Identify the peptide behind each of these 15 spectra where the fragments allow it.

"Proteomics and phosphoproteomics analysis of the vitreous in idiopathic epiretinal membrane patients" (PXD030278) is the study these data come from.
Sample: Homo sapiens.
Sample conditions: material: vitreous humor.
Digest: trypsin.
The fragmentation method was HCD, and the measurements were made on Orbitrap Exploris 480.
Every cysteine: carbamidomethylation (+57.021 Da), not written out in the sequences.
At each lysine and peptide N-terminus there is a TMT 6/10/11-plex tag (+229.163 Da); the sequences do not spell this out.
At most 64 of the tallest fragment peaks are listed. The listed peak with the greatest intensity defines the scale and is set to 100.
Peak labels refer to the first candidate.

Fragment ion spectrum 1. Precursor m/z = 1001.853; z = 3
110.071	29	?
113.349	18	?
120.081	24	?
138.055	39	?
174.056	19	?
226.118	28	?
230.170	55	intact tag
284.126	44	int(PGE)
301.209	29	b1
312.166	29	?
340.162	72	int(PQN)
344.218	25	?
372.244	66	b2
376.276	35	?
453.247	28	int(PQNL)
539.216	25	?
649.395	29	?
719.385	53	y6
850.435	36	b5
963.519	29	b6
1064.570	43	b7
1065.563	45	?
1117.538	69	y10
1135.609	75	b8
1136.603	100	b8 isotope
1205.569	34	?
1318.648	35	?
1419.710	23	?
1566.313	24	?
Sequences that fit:
  AAPYW[+31.9898]ITAPQNLVLSPGEDGTLICR [40%]
  other [60%]

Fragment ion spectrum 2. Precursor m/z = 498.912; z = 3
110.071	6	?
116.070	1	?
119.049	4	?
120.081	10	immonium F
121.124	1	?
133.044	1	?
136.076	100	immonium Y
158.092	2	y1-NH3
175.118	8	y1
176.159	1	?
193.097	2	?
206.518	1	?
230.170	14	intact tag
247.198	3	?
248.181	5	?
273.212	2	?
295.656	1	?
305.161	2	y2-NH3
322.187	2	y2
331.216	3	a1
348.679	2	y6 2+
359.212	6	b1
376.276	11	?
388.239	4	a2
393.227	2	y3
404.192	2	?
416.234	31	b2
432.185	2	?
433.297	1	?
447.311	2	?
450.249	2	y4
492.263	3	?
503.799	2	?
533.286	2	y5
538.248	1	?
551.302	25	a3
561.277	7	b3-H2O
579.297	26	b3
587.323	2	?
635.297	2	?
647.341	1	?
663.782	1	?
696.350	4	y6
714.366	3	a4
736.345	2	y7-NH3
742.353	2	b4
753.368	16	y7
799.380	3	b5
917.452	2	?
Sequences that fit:
  EGYYGYT[-18.0106]GAFR [80%]
  other [20%]

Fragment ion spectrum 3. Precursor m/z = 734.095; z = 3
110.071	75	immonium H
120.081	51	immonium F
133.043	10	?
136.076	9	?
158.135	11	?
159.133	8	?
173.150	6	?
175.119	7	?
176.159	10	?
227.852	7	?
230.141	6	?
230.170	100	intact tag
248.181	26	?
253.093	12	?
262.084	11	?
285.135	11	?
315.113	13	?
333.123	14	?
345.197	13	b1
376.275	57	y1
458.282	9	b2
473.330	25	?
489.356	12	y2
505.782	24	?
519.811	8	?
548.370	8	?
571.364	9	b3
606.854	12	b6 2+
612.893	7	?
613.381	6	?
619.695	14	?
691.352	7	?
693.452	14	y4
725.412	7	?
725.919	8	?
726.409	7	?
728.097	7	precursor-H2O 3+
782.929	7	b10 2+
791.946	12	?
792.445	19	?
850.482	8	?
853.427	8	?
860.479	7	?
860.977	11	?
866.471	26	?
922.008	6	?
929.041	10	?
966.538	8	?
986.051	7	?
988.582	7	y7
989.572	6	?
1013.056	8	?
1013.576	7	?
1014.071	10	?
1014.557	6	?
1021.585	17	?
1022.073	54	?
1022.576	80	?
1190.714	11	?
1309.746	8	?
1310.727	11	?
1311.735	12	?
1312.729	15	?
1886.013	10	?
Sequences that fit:
  DLLFKDSAHGFLK with a sodium ion in place of a proton (+21.982 Da); the site is not settled [90%]
Species: Homo sapiens

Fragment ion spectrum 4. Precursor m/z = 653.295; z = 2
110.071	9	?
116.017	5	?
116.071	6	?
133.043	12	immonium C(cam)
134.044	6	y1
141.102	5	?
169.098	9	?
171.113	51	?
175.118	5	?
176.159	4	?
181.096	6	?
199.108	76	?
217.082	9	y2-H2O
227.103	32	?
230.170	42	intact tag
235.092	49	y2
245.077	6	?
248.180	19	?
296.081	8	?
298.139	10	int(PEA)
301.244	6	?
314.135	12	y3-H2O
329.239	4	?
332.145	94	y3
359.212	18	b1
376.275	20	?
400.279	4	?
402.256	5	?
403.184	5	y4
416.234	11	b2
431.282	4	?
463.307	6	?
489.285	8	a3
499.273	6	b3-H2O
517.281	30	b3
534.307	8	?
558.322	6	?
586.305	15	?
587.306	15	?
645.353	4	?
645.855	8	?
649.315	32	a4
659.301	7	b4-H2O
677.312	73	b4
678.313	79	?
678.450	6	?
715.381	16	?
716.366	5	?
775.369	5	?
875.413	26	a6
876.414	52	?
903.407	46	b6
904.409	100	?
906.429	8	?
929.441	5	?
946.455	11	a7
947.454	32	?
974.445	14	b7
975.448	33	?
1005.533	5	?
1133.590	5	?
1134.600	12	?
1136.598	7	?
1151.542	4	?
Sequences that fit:
  EGTCPEAPTD [99%]
Monoisotopic mass: 1304.5757 Da | Share of listed intensity explained: 42% | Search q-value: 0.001 | Species: Homo sapiens | Residues the ladder does not order: P5-E6

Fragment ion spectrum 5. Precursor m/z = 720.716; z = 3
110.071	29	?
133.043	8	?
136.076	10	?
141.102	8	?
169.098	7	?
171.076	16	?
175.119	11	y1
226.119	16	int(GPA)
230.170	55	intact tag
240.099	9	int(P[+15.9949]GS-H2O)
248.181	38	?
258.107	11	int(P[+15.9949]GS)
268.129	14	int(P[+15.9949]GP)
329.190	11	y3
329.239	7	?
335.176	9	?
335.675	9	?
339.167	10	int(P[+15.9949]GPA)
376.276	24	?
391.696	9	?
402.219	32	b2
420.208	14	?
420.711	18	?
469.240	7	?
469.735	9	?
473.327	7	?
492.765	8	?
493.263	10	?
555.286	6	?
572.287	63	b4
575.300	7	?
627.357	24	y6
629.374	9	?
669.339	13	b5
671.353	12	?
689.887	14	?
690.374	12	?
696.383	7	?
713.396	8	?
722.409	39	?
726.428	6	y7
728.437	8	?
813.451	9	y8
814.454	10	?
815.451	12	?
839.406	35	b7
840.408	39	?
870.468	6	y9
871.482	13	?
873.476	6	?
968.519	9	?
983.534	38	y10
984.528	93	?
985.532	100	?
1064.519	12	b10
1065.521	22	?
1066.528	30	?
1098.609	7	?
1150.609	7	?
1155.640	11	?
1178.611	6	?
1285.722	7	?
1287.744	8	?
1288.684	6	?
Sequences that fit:
  GDP[+15.9949]GPP[+15.9949]GPAGLP[+15.9949]GSVGLQGPR [75%]
  other [25%]

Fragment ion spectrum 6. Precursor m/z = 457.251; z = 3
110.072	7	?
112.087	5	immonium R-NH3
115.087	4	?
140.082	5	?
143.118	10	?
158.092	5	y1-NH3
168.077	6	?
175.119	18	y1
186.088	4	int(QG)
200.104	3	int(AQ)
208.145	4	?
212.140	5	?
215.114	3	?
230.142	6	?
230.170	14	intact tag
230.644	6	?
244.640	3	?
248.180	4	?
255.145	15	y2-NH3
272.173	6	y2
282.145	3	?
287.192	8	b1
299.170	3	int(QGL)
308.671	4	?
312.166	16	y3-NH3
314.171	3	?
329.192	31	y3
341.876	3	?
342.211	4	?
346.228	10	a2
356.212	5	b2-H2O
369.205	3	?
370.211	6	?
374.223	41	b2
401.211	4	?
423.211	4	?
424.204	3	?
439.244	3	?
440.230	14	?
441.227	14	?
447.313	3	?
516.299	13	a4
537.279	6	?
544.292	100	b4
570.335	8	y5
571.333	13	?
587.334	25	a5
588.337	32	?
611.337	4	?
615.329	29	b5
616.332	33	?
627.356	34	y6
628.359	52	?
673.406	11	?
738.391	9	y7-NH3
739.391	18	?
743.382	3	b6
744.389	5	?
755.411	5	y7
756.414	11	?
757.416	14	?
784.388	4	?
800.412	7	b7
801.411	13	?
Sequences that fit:
  GSP[+15.9949]GAQGLQGPR [75%]
  other [25%]

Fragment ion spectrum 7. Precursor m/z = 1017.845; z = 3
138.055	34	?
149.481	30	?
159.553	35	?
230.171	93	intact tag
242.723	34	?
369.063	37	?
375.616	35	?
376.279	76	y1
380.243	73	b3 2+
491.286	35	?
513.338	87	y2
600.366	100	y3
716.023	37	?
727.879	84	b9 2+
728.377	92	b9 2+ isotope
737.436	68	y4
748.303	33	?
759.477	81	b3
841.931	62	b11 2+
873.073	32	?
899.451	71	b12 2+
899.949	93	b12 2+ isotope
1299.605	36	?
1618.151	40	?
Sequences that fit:
  GKDSYETSQLDDQSAETHSHK at M+1 [80%]
  GKDSYETSQLDDQ[+0.9840]SAETHSHK [5%]
Species: Homo sapiens

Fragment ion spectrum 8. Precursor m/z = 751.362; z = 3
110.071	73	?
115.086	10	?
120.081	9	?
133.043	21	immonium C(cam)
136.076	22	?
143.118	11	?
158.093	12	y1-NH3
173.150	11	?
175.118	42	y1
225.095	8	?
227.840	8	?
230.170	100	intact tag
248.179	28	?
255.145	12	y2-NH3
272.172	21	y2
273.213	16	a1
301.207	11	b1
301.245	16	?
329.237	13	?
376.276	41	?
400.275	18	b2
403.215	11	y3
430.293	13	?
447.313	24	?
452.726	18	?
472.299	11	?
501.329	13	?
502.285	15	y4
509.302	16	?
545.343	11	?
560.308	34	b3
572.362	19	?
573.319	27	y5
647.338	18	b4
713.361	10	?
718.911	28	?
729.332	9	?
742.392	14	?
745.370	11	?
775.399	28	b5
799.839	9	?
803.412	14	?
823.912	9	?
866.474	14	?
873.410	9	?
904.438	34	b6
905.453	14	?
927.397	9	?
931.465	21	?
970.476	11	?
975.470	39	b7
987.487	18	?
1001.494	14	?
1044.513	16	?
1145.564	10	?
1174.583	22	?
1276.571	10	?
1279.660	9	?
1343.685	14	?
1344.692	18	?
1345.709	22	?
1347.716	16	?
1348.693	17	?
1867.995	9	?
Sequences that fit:
  AVCSQEAMTGPCRAVMPR at M+2 [90%]
Monoisotopic mass: 2249.0740 Da | Share of listed intensity explained: 38% | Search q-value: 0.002 | Species: Homo sapiens | Residues the ladder does not order: M8-R13

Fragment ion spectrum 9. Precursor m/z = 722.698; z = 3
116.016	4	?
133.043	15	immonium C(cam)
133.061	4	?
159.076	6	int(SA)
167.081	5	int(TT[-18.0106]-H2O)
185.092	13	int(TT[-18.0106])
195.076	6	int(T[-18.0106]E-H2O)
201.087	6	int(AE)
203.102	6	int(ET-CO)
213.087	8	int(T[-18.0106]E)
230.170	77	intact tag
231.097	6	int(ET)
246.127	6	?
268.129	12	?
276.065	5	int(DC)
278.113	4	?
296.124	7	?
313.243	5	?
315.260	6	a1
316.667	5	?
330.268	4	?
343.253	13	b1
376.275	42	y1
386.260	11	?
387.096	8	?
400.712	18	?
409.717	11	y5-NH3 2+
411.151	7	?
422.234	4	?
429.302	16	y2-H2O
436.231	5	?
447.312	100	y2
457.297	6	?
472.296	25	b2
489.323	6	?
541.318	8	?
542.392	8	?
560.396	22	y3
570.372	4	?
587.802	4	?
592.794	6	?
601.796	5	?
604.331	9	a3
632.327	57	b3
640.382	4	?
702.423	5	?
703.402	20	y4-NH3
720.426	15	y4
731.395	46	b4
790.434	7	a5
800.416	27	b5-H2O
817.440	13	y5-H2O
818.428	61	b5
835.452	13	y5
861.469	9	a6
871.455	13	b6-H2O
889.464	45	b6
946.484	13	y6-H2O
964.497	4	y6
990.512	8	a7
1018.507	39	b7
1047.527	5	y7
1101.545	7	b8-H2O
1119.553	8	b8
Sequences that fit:
  IECVSAETT[-18.0106]EDCIAK [80%]
  other [20%]

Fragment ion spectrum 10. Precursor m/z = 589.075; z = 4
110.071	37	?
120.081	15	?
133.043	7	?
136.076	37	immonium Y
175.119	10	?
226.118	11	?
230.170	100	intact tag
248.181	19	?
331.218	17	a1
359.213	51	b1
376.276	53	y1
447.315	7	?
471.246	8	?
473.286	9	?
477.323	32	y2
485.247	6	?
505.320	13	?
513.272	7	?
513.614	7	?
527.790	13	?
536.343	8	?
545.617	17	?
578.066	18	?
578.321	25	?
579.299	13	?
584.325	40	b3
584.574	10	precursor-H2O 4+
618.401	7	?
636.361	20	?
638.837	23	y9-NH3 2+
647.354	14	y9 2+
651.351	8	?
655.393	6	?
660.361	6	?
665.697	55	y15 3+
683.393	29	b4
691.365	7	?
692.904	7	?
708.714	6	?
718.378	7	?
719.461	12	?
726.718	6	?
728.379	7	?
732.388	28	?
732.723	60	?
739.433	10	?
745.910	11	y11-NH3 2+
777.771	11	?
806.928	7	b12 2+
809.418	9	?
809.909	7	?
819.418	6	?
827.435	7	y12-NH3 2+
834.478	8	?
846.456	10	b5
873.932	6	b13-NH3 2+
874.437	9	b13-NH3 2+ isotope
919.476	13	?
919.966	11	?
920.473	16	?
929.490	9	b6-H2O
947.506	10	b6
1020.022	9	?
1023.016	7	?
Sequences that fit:
  EPQVYTLPPSRDELTK with a sodium ion in place of a proton (+21.982 Da) (unlocalised) [90%]

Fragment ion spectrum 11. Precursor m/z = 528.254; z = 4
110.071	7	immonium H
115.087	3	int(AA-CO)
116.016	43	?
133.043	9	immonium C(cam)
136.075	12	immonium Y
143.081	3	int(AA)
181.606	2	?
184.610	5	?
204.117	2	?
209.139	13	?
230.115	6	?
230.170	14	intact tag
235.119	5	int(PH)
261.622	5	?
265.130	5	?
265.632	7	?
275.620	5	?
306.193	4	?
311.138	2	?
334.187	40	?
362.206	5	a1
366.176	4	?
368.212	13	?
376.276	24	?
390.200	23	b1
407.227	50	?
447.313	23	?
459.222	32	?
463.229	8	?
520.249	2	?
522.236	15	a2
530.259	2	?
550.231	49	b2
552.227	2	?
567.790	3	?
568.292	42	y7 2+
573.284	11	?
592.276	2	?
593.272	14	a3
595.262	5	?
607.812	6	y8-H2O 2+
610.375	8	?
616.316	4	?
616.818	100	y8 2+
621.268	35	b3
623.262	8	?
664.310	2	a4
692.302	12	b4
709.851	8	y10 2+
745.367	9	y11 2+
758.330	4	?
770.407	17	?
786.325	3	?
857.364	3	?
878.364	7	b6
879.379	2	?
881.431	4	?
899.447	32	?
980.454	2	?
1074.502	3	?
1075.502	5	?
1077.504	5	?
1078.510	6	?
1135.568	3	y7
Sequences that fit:
  CCAAADPHECYAKV [85%]
  other [15%]
Monoisotopic mass: 2108.9847 Da | Share of listed intensity explained: 47% | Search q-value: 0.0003 | Species: Homo sapiens | Residues the ladder does not order: A5-D6, H8-V14

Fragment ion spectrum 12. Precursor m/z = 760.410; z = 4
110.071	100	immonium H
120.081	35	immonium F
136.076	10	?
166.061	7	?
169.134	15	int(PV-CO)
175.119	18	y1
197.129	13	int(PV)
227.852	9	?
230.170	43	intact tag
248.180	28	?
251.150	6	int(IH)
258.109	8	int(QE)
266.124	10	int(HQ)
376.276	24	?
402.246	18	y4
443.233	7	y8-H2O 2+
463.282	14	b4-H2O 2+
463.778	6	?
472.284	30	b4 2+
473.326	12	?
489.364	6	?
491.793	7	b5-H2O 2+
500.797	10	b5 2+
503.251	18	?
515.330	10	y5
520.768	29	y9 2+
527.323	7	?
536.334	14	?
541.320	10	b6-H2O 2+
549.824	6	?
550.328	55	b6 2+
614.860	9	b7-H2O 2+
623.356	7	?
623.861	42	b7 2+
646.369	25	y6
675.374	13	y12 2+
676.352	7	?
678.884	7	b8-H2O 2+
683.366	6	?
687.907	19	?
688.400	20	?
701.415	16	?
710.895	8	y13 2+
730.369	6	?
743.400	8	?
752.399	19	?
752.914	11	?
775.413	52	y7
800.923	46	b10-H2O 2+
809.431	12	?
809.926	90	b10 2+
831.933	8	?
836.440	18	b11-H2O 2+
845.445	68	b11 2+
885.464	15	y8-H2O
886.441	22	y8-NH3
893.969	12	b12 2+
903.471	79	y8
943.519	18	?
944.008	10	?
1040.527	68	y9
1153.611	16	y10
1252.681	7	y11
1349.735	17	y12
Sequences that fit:
  QKP[+15.9949]DGVFQEDAPVIHQEMIGGLR [70%]
  other [30%]

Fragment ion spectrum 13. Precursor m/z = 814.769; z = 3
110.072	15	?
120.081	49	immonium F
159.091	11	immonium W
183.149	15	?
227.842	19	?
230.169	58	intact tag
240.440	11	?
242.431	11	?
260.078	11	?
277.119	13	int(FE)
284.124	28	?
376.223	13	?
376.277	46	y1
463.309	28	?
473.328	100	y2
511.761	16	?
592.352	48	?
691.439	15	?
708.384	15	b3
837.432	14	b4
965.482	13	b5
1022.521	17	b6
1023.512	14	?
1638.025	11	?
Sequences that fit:
  FW[+31.9898]LEQGVDSSVFEALPK [40%]
  other [60%]

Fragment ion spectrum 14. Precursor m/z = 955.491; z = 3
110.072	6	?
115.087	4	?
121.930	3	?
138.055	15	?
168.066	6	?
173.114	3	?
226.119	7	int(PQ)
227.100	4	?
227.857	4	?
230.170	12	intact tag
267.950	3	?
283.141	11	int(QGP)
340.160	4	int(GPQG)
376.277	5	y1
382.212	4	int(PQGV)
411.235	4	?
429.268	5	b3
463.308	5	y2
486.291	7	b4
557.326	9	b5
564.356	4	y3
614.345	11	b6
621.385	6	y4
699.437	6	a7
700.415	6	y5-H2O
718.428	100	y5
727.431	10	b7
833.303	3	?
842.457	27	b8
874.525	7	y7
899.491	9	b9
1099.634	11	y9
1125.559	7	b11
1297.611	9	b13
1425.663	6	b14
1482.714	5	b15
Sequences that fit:
  GAAGAGLDGPEGDQGPQGPQGVPGTSK at M+1 [98%]
Monoisotopic mass: 2862.4514 Da | Share of listed intensity explained: 84% | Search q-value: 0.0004 | Species: Homo sapiens | Residues the ladder does not order: G1-A3, P10-E11, G12-D13, P16-G18, P19-Q20, G21-V22

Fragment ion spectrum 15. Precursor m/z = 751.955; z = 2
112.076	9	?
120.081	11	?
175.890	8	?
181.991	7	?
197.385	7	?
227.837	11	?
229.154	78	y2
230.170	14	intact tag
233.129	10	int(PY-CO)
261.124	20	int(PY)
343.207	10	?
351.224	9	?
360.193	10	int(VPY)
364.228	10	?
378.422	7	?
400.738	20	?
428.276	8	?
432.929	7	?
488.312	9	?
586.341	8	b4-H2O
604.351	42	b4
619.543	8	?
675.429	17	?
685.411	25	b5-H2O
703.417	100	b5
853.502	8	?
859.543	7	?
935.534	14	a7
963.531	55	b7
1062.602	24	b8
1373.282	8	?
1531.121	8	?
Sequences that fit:
  SSLSVPYVIVPL [90%]
Monoisotopic mass: 1501.8959 Da | Share of listed intensity explained: 68% | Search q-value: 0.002 | Species: Homo sapiens | Residues the ladder does not order: S1-S4, P6-Y7, I9-V10, P11-L12